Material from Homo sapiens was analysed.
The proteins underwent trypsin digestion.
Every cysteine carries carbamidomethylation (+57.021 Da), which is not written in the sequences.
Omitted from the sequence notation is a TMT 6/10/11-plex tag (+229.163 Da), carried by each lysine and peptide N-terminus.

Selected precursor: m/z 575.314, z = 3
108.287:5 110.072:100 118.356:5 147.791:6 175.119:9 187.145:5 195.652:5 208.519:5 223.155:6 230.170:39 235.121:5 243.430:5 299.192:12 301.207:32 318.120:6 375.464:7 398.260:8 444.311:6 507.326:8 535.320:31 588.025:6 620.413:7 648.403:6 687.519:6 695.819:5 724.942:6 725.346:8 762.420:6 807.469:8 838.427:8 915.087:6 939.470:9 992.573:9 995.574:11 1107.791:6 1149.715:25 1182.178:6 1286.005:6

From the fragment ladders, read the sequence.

Precursor (3+) at m/z 575.314: neutral mass 1722.920 Da.

The y ladder begins at 19.018 (water plus a proton) and is read from the C-terminus:
y1 175.119: +156.101 = R
y? 725.346: +550.227 = a gap, left open
y? 838.427: +113.081 = L/I
y? 939.470: +101.043 = T
Delta (MH+ - last y): 784.46 = a gap, left open

b ladder (N-terminus first), start = proton (1.007):
b1 301.207: +300.200 = A with the terminal +229.16
b2 398.260: +97.053 = P
b3 535.320: +137.060 = H
b4 648.403: +113.083 = L/I

Between the cleavages of b 648.403 and y 939.470, by the precursor mass: 137.06 = H

What the steps support is APHLHTL[550.227 Da]R; they leave the rest open. L = Leu or Ile.

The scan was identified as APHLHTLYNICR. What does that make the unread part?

- YNIC[+57.0215]: calculated 550.221, observed 550.227
Whole peptide: calculated 1722.919 Da, measured 1722.920.

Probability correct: 99%
Ion assignments:
110.072	immonium H
175.119	y1
230.170	intact tag
235.121	internal PH
301.207	b1
318.120	y2-NH3
398.260	b2
507.326	a3
535.320	b3
620.413	a4
648.403	b4
725.346	y5
838.427	y6
939.470	y7